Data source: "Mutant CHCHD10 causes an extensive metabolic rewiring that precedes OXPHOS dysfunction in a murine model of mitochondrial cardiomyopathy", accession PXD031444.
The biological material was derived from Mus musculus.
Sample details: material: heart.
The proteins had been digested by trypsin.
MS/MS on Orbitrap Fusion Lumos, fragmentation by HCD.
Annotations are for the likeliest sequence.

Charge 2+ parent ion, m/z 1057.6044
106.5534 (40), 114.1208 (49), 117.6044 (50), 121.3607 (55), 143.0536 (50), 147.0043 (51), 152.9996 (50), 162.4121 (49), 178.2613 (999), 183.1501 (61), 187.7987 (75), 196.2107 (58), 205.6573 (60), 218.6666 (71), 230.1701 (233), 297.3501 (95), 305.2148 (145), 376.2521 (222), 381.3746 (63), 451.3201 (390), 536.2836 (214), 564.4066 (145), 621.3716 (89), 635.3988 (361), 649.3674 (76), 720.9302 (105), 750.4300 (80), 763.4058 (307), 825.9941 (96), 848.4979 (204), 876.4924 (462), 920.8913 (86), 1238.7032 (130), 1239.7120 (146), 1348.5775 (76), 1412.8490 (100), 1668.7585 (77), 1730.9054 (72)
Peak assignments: y1 451.32 | y2 564.41 | y9 1238.70 | b1 376.25 | b2 536.28 | b3 649.37 | b5 763.41 | b6 876.49 | a3 621.37 | a6 848.50 | whole tag 305.21 | y9 isotope 1239.71
Call: (+304.21)-AC(+57.02)LGGLPSNAYAAIK(+304.21) [99%]
Formula: C82[13C]14H158N20[15N]4O26S | Monoisotopic mass: 2113.1851 Da | Precursor error: +4.3 ppm | Species: Mus musculus | Order taken from the database: P7-A13